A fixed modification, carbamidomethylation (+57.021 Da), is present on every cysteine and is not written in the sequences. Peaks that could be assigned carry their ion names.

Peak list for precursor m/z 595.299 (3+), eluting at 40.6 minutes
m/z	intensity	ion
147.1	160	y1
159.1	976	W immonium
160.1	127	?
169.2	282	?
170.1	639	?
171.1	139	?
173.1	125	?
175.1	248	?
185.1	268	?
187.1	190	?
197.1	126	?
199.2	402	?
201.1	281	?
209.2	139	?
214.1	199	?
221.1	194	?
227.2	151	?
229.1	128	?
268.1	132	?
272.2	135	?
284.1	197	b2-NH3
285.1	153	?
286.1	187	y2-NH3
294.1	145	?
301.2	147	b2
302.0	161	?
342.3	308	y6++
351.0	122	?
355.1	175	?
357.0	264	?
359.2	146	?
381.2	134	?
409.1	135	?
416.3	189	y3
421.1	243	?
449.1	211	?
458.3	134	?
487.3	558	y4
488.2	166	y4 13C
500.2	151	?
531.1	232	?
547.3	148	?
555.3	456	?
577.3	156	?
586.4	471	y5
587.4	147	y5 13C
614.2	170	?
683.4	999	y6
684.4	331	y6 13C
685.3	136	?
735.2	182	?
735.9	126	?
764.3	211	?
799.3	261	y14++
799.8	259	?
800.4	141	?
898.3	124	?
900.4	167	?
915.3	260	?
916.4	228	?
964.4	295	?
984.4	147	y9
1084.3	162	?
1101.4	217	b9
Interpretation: WNNNRN(deam)GEDPVAIRK
ID confidence: 70%
Also possible: WNNN(deam)RNGEDPVAIRK (15%)
From protein: Succinate dehydrogenase flavoprotein subunit (sdhA, P0AC43) | Observed mass: 1782.875 Da

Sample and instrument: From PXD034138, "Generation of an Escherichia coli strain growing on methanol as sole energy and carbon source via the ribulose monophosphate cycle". The sample is from Escherichia coli. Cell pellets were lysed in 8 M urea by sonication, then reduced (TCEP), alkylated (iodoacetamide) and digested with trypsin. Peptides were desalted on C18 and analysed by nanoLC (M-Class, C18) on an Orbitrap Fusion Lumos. Experimental condition: material: cells. Protease: trypsin. MS/MS acquired on Orbitrap Fusion Lumos. Fragments were measured at unit resolution, so match them within 0.5 m/z.